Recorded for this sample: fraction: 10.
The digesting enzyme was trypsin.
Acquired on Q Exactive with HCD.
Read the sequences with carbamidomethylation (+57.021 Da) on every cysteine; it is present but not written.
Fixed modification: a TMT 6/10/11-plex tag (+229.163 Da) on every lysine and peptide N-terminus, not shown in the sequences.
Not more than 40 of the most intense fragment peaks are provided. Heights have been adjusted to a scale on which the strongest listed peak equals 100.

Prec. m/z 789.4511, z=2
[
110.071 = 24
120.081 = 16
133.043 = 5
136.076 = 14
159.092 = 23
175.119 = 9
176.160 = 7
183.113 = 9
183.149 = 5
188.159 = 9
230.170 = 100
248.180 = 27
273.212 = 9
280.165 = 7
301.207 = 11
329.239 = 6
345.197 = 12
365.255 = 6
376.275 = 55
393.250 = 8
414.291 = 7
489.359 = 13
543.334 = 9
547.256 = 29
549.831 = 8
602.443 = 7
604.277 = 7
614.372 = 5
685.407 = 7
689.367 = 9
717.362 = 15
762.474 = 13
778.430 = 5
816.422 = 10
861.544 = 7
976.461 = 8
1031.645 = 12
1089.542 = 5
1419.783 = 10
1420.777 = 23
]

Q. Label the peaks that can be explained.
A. {"376.275": "y1", "489.359": "y2", "602.443": "y3", "762.474": "y4", "861.544": "y5", "1031.645": "y7", "345.197": "b1", "547.256": "b3", "604.277": "b4", "717.362": "b5", "816.422": "b6", "976.461": "b7", "1089.542": "b8", "689.367": "a5", "133.043": "immonium C(cam)", "230.170": "intact tag"}

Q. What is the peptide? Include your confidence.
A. DSDGLVCLLK [very strong]

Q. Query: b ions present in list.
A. b1, b3, b4, b5, b6, b7 and b8.